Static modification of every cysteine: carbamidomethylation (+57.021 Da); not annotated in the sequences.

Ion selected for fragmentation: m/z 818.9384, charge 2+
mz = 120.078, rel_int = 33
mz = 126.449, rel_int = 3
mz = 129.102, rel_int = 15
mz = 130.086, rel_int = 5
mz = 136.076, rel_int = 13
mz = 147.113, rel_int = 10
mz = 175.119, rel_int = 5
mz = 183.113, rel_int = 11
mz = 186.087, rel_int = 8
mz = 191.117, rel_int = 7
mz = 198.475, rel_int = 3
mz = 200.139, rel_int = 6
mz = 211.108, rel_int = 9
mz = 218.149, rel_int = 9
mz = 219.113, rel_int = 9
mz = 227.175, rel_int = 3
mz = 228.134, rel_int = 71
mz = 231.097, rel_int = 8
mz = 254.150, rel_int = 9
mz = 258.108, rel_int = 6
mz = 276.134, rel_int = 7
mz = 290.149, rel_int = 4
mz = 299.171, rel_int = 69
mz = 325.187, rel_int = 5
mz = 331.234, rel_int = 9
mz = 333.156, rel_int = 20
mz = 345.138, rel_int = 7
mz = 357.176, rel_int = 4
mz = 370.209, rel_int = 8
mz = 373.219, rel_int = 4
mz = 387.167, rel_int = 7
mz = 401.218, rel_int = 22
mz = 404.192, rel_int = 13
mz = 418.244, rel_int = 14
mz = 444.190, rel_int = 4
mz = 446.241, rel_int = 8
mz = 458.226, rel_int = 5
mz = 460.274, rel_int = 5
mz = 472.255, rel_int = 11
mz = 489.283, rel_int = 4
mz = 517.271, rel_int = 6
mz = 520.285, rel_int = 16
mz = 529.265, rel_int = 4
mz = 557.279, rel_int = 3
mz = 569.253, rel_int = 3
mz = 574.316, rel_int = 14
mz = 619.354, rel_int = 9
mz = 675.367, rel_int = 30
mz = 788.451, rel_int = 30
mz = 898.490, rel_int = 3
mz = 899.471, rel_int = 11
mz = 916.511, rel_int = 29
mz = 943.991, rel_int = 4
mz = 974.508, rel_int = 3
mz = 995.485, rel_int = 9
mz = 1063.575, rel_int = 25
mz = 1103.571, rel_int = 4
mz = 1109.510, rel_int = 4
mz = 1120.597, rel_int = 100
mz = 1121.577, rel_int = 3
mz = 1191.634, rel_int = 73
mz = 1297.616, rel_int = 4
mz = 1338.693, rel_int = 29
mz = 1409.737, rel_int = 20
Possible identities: {"LNAFAGFQITNELAK": "confident, 99%"}
Error: +0.1 ppm
Explained intensity: 77%
Bond coverage: 12 of 14
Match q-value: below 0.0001
Source protein: Ornithine carbamoyltransferase, mitochondrial (SMACR_02389, A0A8S8ZQK0)
Position in protein: 290-304
Order not shown by the fragments: L1-N2, G6-F7
Matched peaks:
mz = 120.078, rel_int = 33, assignment = Imm-F
mz = 126.449, rel_int = 3, assignment = n/a
mz = 129.102, rel_int = 15, assignment = y1-H2O
mz = 130.086, rel_int = 5, assignment = y1-NH3
mz = 136.076, rel_int = 13, assignment = n/a
mz = 147.113, rel_int = 10, assignment = y1
mz = 175.119, rel_int = 5, assignment = n/a
mz = 183.113, rel_int = 11, assignment = n/a
mz = 186.087, rel_int = 8, assignment = internal NA
mz = 191.117, rel_int = 7, assignment = internal AF-CO
mz = 198.475, rel_int = 3, assignment = n/a
mz = 200.139, rel_int = 6, assignment = a2
mz = 211.108, rel_int = 9, assignment = b2-NH3
mz = 218.149, rel_int = 9, assignment = y2
mz = 219.113, rel_int = 9, assignment = internal AF
mz = 227.175, rel_int = 3, assignment = n/a
mz = 228.134, rel_int = 71, assignment = b2
mz = 231.097, rel_int = 8, assignment = n/a
mz = 254.150, rel_int = 9, assignment = n/a
mz = 258.108, rel_int = 6, assignment = n/a
mz = 276.134, rel_int = 7, assignment = internal FQ
mz = 290.149, rel_int = 4, assignment = internal AFA
mz = 299.171, rel_int = 69, assignment = b3
mz = 325.187, rel_int = 5, assignment = n/a
mz = 331.234, rel_int = 9, assignment = y3
mz = 333.156, rel_int = 20, assignment = internal NAF
mz = 345.138, rel_int = 7, assignment = internal TNE
mz = 357.176, rel_int = 4, assignment = internal NEL
mz = 370.209, rel_int = 8, assignment = n/a
mz = 373.219, rel_int = 4, assignment = n/a
mz = 387.167, rel_int = 7, assignment = n/a
mz = 401.218, rel_int = 22, assignment = n/a
mz = 404.192, rel_int = 13, assignment = internal NAFA
mz = 418.244, rel_int = 14, assignment = a4
mz = 444.190, rel_int = 4, assignment = n/a
mz = 446.241, rel_int = 8, assignment = b4
mz = 458.226, rel_int = 5, assignment = internal ITNE
mz = 460.274, rel_int = 5, assignment = y4
mz = 472.255, rel_int = 11, assignment = n/a
mz = 489.283, rel_int = 4, assignment = a5
mz = 517.271, rel_int = 6, assignment = b5
mz = 520.285, rel_int = 16, assignment = n/a
mz = 529.265, rel_int = 4, assignment = n/a
mz = 557.279, rel_int = 3, assignment = b6-NH3
mz = 569.253, rel_int = 3, assignment = n/a
mz = 574.316, rel_int = 14, assignment = y5
mz = 619.354, rel_int = 9, assignment = n/a
mz = 675.367, rel_int = 30, assignment = y6
mz = 788.451, rel_int = 30, assignment = y7
mz = 898.490, rel_int = 3, assignment = y8-H2O
mz = 899.471, rel_int = 11, assignment = y8-NH3
mz = 916.511, rel_int = 29, assignment = y8
mz = 943.991, rel_int = 4, assignment = n/a
mz = 974.508, rel_int = 3, assignment = n/a
mz = 995.485, rel_int = 9, assignment = n/a
mz = 1063.575, rel_int = 25, assignment = n/a
mz = 1103.571, rel_int = 4, assignment = y10-NH3
mz = 1109.510, rel_int = 4, assignment = n/a
mz = 1120.597, rel_int = 100, assignment = y10
mz = 1121.577, rel_int = 3, assignment = n/a
mz = 1191.634, rel_int = 73, assignment = y11
mz = 1297.616, rel_int = 4, assignment = n/a
mz = 1338.693, rel_int = 29, assignment = y12
mz = 1409.737, rel_int = 20, assignment = y13

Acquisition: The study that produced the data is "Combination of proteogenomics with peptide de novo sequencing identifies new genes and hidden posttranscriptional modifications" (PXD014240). The analysed material came from Sordaria macrospora. Sample details: strain: R19027 (wild type); genotype: wild type; genome: PRJNA391581; material: mycelium; time: 7 days; medium: BMM liquid medium; method: trypsin digestion, pH 8. Peptides were produced with trypsin as the protease.